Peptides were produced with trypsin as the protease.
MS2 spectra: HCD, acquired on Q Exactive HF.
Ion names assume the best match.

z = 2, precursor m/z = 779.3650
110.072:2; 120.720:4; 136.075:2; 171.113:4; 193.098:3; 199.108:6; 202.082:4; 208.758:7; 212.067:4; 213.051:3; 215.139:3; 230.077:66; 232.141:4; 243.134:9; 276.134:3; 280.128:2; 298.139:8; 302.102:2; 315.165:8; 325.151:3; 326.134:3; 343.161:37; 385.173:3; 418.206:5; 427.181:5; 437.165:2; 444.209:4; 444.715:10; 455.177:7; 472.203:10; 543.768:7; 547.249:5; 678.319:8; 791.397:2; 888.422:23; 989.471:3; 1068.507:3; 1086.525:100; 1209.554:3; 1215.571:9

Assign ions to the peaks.
  171.113 int. PT-CO
  199.108 int. PT
  202.082 a2+
  212.067 b2-H2O+
  213.051 b2-NH3+
  215.139 int. LE-CO
  230.077 b2+
  232.141 y2+
  243.134 int. LE
  315.165 a3+
  325.151 b3-H2O+
  326.134 b3-NH3+
  343.161 b3+
  418.206 y4+
  444.209 a4+
  444.715 y8++
  455.177 b4-NH3+
  472.203 b4+
  543.768 y10++
  547.249 y5+
  888.422 y8+
  989.471 y9+
  1068.507 y10-H2O+
  1086.525 y10+
  1215.571 y11+

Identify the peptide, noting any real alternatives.
DNLEPTPLMEGEGR
ID confidence: 0.99